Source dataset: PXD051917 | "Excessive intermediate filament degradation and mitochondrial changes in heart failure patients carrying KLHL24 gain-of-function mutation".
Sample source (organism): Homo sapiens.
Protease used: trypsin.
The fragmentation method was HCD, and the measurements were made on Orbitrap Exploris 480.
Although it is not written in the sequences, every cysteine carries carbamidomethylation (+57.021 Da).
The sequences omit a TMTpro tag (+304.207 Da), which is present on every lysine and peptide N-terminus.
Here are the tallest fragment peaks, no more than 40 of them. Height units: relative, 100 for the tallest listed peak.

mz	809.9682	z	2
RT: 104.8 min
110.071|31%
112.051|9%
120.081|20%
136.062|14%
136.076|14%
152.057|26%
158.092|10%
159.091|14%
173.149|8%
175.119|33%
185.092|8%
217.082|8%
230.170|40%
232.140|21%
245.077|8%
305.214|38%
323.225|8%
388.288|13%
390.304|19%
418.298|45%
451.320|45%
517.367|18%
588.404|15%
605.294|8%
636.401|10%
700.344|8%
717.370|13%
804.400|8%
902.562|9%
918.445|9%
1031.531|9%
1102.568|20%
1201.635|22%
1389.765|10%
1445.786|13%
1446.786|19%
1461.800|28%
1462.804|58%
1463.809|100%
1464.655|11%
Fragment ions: 418.298 -> b1, 305.214 -> cleaved tag, 175.119 -> y1, 1201.635 -> y12, 1102.568 -> y11, 390.304 -> a1, 517.367 -> b2, 588.404 -> b3, 717.370 -> y7, 158.092 -> y1-NH3, 1031.531 -> y10, 902.562 -> b6, 918.445 -> y9, 700.344 -> y7-NH3, 804.400 -> y8
Best hit: LVALNSPLSGGMR, 0.99
Mods: only the fixed ones
Formula: C64[13C]7H124N18[15N]2O20S
Monoisotopic mass: 1617.9197 Da
Error: +1.3 ppm
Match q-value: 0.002
From protein: Collagen alpha-1(XVIII) chain (COL18A1, P39060)
Protein positions: 1583-1595
Termini: one end was not made by the enzyme